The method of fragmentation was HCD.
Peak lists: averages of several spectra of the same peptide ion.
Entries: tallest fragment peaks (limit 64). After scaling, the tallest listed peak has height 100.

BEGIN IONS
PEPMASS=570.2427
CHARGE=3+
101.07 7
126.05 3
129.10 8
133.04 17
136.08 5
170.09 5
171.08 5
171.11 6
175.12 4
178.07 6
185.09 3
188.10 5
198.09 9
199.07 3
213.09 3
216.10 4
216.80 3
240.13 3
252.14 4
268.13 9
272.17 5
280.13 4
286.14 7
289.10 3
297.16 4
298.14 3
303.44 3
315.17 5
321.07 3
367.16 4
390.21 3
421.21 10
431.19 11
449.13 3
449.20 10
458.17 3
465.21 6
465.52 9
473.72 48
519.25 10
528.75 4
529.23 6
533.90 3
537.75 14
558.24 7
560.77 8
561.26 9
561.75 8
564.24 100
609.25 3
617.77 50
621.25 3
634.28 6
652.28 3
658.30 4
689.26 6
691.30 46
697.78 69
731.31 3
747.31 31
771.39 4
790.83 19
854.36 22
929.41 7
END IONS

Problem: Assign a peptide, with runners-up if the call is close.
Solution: QSVC[+57.0215]C[+57.0215]QPTC[+57.0215]C[+57.0215]RPR
Posterior probability: 99%

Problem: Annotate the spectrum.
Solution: 101.07 (a1), 133.04 (imm. C(cam)), 175.12 (y1), 188.10 (a2), 198.09 (b2-H2O), 199.07 (b2-NH3), 216.10 (b2), 272.17 (y2), 286.14 (y4-NH3++), 289.10 (int(C[+57.0215]Q)), 297.16 (b3-H2O), 298.14 (b3-NH3), 315.17 (b3), 321.07 (int(C[+57.0215]C[+57.0215])), 449.13 (int(C[+57.0215]C[+57.0215]Q)), 458.17 (b4-NH3), 465.21 (y7-NH3++), 465.52 (y10+++), 473.72 (y7++), 528.75 (y8-H2O++), 529.23 (y8-NH3++), 537.75 (y8++), 564.24 (p-H2O+++), 609.25 (y9-NH3++), 617.77 (y9++), 689.26 (y10-NH3++), 697.78 (y10++), 731.31 (y5-NH3), 747.31 (y11++), 790.83 (y12++), 929.41 (y7-NH3)